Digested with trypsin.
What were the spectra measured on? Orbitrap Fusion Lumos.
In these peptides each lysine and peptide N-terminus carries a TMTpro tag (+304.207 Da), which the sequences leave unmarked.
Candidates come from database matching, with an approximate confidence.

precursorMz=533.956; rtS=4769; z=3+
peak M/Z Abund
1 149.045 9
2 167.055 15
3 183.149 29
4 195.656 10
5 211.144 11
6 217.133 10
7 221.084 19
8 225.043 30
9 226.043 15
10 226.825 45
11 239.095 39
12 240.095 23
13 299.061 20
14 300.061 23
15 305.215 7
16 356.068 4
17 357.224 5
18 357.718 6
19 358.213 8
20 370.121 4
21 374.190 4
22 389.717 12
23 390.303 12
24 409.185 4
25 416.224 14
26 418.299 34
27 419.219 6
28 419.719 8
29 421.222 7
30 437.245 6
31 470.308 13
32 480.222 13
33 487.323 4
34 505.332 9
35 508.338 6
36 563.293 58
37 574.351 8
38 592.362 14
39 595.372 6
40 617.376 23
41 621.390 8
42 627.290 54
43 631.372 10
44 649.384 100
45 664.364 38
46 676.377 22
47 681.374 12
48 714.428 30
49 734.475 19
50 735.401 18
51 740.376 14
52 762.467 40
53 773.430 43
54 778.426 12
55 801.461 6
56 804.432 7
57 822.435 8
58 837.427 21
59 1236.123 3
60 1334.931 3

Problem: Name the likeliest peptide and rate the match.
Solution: IDMASPFIVM[Oxidation]R (prob. 99%)

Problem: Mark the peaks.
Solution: 421.22 [y_3] | 681.37 [y_5] | 778.43 [y_6] | 389.72 [y_6^2] | 418.30 [b_1] | 664.36 [b_3] | 735.40 [b_4] | 822.44 [b_5] | 357.22 [y_3-64] | 470.31 [y_4-64] | 617.38 [y_5-64] | 714.43 [y_6-64] | 357.72 [y_6-64^2] | 801.46 [y_7-64] | 390.30 [a_1] | 505.33 [a_2] | 305.22 [intact tag]

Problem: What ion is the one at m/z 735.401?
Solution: m/z 735.401 represents b_4, namely the first 4 residues (IDMA), charge 1+.

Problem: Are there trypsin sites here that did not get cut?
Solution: Count: 0.